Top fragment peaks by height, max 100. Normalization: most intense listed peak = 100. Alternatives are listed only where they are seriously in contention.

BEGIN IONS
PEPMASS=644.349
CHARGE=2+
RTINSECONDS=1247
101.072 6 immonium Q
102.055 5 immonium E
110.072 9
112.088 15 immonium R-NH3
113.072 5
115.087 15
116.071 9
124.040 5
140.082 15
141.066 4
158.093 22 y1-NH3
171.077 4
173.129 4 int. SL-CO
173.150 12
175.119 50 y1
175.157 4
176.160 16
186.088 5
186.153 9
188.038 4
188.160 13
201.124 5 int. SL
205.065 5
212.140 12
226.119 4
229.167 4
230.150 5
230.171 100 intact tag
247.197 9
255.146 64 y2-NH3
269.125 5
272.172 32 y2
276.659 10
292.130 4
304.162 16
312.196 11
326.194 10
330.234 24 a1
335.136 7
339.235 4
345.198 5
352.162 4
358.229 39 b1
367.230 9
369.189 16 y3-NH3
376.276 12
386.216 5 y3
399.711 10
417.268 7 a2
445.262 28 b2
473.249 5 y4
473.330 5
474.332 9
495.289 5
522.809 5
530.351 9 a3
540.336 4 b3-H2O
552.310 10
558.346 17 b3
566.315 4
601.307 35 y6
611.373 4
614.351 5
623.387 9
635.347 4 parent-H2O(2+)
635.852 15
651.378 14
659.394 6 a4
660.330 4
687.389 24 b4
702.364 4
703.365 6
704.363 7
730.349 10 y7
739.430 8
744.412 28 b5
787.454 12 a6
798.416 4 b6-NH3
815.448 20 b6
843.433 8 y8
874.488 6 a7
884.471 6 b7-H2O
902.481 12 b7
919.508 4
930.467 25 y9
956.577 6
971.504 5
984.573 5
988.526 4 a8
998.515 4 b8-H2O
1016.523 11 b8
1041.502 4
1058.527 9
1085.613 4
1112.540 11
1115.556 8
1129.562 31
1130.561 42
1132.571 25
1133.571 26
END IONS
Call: (tmt)-QSLEGASNPR
Confidence: 99%
Next best: n/a
Mods: a TMT 6/10/11-plex tag on the N-terminus
Theoretical neutral mass: 1286.6782 Da
Explained intensity: 54%
Backbone bonds with an ion: 9 of 9
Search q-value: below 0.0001
Neutral mass: 1286.683 Da
Order taken from the database: none

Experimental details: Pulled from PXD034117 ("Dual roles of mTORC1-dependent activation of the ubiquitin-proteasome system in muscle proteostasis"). Derived from Mus musculus. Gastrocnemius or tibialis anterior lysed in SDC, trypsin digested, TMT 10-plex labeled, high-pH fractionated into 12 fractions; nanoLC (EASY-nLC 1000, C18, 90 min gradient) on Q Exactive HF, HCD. Digested with trypsin. Acquisition was done on Q Exactive HF.